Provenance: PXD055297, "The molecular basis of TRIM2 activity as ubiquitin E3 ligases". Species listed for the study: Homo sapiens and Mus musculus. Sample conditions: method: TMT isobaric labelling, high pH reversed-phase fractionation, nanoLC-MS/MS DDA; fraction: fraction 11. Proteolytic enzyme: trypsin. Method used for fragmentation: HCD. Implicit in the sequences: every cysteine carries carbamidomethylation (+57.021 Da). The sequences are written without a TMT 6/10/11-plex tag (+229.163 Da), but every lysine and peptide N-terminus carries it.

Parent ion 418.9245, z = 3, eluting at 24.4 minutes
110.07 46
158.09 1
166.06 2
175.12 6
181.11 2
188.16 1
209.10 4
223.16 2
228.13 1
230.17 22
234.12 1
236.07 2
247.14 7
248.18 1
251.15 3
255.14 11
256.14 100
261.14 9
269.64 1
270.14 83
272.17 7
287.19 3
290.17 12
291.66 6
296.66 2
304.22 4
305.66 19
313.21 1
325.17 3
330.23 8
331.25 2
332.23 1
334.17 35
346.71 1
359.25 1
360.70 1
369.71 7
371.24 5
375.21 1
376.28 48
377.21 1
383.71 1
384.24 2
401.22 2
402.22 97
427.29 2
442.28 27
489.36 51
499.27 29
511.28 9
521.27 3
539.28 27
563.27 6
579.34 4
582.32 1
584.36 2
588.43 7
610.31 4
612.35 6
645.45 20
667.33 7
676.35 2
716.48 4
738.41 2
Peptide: GDHAGVLK
How sure: 0.99
Also possible: none
Theoretical neutral mass: 1253.7498 Da
Precursor error: +1.5 ppm
Intensity explained: 64%
Order not shown by the fragments: none
What each peak is:
376.28 → y1
489.36 → y2
588.43 → y3
645.45 → y4
716.48 → y5
287.19 → b1
402.22 → b2
539.28 → b3
270.14 → b3(2+)
610.31 → b4
305.66 → b4(2+)
667.33 → b5
334.17 → b5(2+)
383.71 → b6(2+)
359.25 → y1-NH3
521.27 → b3-H2O
261.14 → b3-H2O(2+)
296.66 → b4-H2O(2+)
325.17 → b5-H2O(2+)
511.28 → a3
582.32 → a4
181.11 → int. HA-CO
209.10 → int. HA
228.13 → int. AGV
110.07 → imm(H)
230.17 → whole tag